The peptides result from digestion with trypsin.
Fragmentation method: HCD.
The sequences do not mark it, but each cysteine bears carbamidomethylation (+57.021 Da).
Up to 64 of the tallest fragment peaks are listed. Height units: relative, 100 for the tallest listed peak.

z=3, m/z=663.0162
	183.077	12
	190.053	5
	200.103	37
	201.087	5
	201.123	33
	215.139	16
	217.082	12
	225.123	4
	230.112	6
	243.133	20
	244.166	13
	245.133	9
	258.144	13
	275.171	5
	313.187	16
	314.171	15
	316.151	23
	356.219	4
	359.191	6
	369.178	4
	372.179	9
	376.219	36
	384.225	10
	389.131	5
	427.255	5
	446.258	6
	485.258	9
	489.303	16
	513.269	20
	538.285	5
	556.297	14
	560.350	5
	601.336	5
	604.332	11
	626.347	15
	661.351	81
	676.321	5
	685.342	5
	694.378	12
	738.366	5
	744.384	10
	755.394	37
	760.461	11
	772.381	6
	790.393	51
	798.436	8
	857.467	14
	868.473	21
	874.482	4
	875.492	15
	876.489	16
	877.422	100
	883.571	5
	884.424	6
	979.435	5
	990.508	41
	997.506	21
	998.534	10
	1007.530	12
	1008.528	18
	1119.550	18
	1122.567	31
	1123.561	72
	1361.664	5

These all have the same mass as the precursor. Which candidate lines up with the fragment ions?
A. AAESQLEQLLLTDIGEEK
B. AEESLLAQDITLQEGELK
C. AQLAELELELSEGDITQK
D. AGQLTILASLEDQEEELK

It's C: AQLAELELELSEGDITQK. Matched b and y ion counts: 1 for A, 2 for B, 17 for C and 0 for D.

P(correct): 0.99
Annotation:
- y8, 877.422
- y6, 661.351
- y7, 790.393
- y9, 990.508
- b2, 200.103
- b7, 755.394
- y3, 376.219
- internal-LS, 201.123
- b8, 868.473
- b5, 513.269
- internal-EL, 243.133
- y10, 1119.550
- y4, 489.303
- internal-IT, 215.139
- b3, 313.187
- internal-LAE, 314.171
- b6, 626.347
- y2-NH3, 258.144
- b2-NH3, 183.077
- internal-SE, 217.082
- y5, 604.332
- b4, 384.225
- internal-ELE, 372.179
- internal-ELEL, 485.258
- internal-TQ, 230.112
- y3-NH3, 359.191
- y7-H2O, 772.381
- y2, 275.171
- internal-AE, 201.087
- internal-LAEL, 427.255
- internal-SEGD, 389.131
- b7-NH3, 738.366
- y12, 1361.664
- internal-EL-H2O, 225.123
- internal-LEL, 356.219